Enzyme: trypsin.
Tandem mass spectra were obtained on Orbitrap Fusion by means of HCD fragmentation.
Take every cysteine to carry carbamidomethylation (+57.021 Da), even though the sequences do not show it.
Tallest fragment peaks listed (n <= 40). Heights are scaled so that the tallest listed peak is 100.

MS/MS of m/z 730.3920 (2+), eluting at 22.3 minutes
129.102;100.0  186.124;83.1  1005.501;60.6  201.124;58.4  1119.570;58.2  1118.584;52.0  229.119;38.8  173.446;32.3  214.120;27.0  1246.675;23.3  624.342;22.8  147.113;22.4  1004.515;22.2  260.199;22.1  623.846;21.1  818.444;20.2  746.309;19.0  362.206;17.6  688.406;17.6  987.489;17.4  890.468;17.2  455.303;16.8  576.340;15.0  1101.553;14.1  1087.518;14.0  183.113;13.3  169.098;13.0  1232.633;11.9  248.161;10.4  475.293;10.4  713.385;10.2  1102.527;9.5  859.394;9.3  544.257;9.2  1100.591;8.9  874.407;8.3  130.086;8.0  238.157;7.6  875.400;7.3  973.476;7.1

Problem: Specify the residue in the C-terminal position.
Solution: The residue is lysine (K).

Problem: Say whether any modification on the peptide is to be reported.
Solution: No, nothing to report.

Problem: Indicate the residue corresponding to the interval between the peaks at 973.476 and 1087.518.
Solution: Gap of 114.042 observed, consistent with residue mass 114.043 for asparagine (N).

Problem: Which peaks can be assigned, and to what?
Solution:
ion	m/z
y1-H2O	129.102
y1-NH3	130.086
y1	147.113
a2	186.124
internal ID-CO	201.124
b2	214.120
internal ID	229.119
y2	260.199
b4	455.303
b10++	544.257
y11++	623.846
y11++ M+1	624.342
y6	688.406
y8	890.468
b9	973.476
y9-H2O	987.489
y9	1005.501
b10	1087.518
y10-H2O	1100.591
y10-NH3	1101.553
y10	1118.584
y11	1246.675

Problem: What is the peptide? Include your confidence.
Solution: NVKIDSDSNNIIK (prob. 0.99)

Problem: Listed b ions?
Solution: b2, b4, b9 and b10.

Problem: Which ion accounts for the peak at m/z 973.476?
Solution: The peak at m/z 973.476 is b9: the first 9 residues (NVKIDSDSN), charge 1+.